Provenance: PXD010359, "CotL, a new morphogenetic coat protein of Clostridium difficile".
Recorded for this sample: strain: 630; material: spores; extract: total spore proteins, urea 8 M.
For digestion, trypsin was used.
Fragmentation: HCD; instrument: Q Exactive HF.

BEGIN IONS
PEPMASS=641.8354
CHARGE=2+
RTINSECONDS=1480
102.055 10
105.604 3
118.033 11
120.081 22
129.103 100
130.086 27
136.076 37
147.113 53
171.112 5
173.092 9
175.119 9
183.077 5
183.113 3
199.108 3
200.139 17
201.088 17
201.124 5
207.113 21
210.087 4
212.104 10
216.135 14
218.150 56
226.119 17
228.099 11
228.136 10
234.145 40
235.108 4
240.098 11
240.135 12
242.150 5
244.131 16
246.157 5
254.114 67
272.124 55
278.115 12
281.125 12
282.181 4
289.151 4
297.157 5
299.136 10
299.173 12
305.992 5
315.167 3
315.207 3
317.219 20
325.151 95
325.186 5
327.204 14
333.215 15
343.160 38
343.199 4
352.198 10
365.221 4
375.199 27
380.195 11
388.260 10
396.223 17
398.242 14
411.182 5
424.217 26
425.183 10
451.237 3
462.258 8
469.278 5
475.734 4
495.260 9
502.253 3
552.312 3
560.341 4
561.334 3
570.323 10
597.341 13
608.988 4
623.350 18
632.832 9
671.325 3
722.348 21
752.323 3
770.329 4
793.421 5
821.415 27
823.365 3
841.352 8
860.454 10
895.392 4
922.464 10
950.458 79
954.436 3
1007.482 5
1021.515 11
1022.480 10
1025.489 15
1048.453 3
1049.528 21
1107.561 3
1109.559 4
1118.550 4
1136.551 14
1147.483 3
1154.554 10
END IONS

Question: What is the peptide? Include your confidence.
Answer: {"TRYETAVEVSK": 0.99}

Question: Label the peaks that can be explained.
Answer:
imm. E 102.055
y1-H2O 129.103
y1-NH3 130.086
imm. Y 136.076
y1 147.113
y2-H2O 216.135
y2 234.145
y3-H2O 315.207
y3 333.215
y4 462.258
b8^2 475.734
prec-H2O^2 632.832
b6 722.348
a7 793.421
b7 821.415
a8 922.464
b8 950.458
b9 1049.528
b10-H2O 1118.550
b10 1136.551

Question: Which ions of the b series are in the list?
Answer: b6, b7, b8, b9 and b10.

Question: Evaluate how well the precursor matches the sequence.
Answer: Theoretical m/z 641.8355; mass error -0.2 ppm.

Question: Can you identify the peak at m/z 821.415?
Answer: Ion: b7. m/z: 821.415. Corresponds to the first 7 residues (TRYETAV), charge 1+.